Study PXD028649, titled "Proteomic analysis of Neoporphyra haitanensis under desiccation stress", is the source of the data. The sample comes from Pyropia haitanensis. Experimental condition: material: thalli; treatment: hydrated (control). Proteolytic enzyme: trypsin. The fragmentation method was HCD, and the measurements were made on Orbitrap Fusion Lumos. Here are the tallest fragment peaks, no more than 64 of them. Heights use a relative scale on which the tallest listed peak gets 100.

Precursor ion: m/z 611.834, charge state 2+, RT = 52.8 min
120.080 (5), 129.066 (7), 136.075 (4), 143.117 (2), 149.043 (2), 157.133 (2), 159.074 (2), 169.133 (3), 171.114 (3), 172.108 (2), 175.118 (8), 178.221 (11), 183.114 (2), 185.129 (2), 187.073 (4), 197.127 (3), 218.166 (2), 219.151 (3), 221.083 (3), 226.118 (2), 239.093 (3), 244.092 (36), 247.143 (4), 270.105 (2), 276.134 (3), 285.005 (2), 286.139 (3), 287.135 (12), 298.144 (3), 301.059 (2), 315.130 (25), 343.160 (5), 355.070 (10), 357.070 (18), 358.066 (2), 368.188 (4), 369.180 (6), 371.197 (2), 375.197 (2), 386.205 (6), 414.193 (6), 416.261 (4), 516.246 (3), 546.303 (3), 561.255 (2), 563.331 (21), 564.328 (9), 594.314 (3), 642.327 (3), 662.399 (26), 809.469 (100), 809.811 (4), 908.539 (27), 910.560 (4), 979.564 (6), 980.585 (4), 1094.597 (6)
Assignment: GADAVFVFQLR
Match probability: 99%
Could also be: none
Modified residues: none
Bonds covered: 8 of 10
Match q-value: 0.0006
Protein: Uncharacterized protein (I4F81_007000, A0ACC3C289)
Protein positions: 242-252
Precursor neutral mass: 1221.653 Da
Fragment matches:
- 120.080: imm(F)
- 129.066: b2+
- 143.117: internal AV-CO
- 159.074: internal AD-CO
- 171.114: internal AV
- 175.118: y1+
- 187.073: internal AD
- 244.092: b3+
- 247.143: internal VF
- 276.134: internal FQ
- 286.139: internal DAV
- 287.135: a4+
- 315.130: b4+
- 386.205: a5+
- 414.193: b5+
- 416.261: y3+
- 546.303: y4-NH3+
- 563.331: y4+
- 642.327: b7-H2O+
- 662.399: y5+
- 809.469: y6+
- 908.539: y7+
- 979.564: y8+
- 1094.597: y9+